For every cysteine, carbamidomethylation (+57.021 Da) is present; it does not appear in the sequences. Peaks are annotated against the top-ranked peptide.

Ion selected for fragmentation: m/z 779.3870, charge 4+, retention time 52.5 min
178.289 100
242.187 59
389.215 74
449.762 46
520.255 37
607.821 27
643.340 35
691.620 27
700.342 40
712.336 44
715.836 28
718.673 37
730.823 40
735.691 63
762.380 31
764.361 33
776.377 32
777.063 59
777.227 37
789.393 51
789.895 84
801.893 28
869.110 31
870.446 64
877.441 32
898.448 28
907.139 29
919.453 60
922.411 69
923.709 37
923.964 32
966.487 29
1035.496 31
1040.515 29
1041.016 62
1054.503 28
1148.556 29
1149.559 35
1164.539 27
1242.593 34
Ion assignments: 389.215 -> y3+; 520.255 -> y4+; 762.380 -> y6+; 922.411 -> y7+; 1035.496 -> y8+; 1164.539 -> y9+; 242.187 -> b2+; 607.821 -> b10++; 643.340 -> b11++; 789.393 -> b13++; 919.453 -> b15++; 1040.515 -> b17++; 712.336 -> y11-NH3++; 789.895 -> b13++ isotope; 1041.016 -> b17++ isotope
Sequences that fit:
- KLSHTCFQVLAYEPYLELCEIMNQK, 0.90
PTMs: only the fixed ones | Elemental formula: C139H216N34O41S3 | Calculated mass: 3113.5024 Da | Error: +5.3 ppm | Matched intensity: 42% | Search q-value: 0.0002 | Protein: 4-aminobutyrate aminotransferase GabT (gabT, P22256) | Residues: 72-96 | Species: Escherichia coli | Neutral mass: 3113.519 Da | Order not shown by the fragments: K1-L2, S3-L10, Y12-E13, P14-Y15, E20-I21, N23-K25

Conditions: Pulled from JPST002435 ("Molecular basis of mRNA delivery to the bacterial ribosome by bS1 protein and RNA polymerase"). The sample comes from Escherichia coli. Conditions of this sample: fraction: peptide SEC fraction 6. The enzyme used for digestion was trypsin. Recorded with HCD fragmentation (instrument: Orbitrap Fusion Lumos).